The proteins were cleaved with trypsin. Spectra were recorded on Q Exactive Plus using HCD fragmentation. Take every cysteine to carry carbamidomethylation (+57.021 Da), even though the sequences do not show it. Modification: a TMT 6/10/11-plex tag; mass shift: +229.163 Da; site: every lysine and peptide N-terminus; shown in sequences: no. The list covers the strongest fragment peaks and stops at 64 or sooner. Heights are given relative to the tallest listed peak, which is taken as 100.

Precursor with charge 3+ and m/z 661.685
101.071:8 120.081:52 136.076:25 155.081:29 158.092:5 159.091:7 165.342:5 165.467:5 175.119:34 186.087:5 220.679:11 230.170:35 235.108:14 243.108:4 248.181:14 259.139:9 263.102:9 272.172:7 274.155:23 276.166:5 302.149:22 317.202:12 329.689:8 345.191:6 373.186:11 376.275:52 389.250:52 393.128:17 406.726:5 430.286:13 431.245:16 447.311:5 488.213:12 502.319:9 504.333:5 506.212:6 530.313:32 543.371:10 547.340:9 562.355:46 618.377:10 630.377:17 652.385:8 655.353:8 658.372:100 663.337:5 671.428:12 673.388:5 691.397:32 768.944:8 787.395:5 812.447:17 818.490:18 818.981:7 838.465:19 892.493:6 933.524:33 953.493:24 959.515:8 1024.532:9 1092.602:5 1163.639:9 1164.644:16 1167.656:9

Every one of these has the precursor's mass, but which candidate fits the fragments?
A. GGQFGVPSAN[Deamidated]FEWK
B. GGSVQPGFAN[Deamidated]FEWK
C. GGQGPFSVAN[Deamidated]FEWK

Option B: GGSVQPGFAN[Deamidated]FEWK. b and y ions matched to peaks: 7 for A, 12 for B and 7 for C.

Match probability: 99%
What each peak is:
b5 658.372
Imm-F 120.081
y1 376.275
y2 562.355
cleaved tag 230.170
b4 530.313
y3 691.397
internal PG 155.081
y5 953.493
internal PGF 302.149
y4 838.465
b7 812.447
a5 630.377
b3 431.245
internal N[Deamidated]F-CO 235.108
internal PGFAN[Deamidated] 488.213
internal PGFA 373.186
y6 1024.532
internal N[Deamidated]F 263.102
a4 502.319
Imm-Q 101.071
b8 959.515
Imm-W 159.091
y9++ 663.337
y3-H2O 673.388